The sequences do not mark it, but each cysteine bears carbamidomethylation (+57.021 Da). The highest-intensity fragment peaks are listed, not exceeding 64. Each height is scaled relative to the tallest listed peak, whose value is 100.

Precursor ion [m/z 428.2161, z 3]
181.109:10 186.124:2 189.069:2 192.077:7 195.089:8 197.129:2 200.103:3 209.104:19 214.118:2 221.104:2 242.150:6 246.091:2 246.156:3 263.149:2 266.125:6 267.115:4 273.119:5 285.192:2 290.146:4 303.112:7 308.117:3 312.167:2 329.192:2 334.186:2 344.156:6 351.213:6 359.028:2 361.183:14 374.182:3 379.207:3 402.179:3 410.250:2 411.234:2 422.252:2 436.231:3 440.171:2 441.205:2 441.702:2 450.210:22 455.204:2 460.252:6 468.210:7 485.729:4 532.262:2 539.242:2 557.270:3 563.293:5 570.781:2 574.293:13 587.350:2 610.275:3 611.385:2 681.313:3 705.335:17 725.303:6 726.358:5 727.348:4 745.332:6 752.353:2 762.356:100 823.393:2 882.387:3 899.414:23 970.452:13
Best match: AAGIAHGMNVADR
Assignment confidence: 99%
Formula: C52H87N19O17S; Theoretical neutral mass: 1281.6248 Da; Explained intensity: 77%; Taxon: Leishmania mexicana; Precursor neutral mass: 1281.626 Da; Residues whose order the peaks leave open: D12-R13
Explained peaks: 181.109 [int. AH-CO], 186.124 [int. NV-CO], 189.069 [int. GM], 195.089 [int. HG], 200.103 [b3], 209.104 [int. AH], 214.118 [int. NV], 242.150 [int. AGI], 246.091 [int. MN], 266.125 [int. AHG], 273.119 [y2-NH3], 290.146 [y2], 303.112 [int. GMN], 344.156 [y3-NH3], 361.183 [y3], 379.207 [int. GIAH], 402.179 [int. GMNV], 440.171 [int. HGMN], 441.205 [y8-H2O^2], 441.702 [y8-NH3^2], 450.210 [y8^2], 460.252 [y4], 485.729 [y9^2], 557.270 [y5-NH3], 570.781 [y11^2], 574.293 [y5], 705.335 [y6], 745.332 [y7-NH3], 762.356 [y7], 823.393 [b9], 882.387 [y8-NH3], 899.414 [y8], 970.452 [y9]

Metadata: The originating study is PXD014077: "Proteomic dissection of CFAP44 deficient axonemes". Source species: Leishmania mexicana MHOM/GT/2001/U1103. Recorded for this sample: strain: MHOM/GT/2001/U1103 Cas9 T7; material: flagellar skeletons (axonemes) of promastigotes; genotype: parental (Cas9 T7); extract: detergent- and salt-insoluble flagellar skeleton fraction. Enzymatic digestion was performed using trypsin. Spectra from Q Exactive, fragmentation method HCD.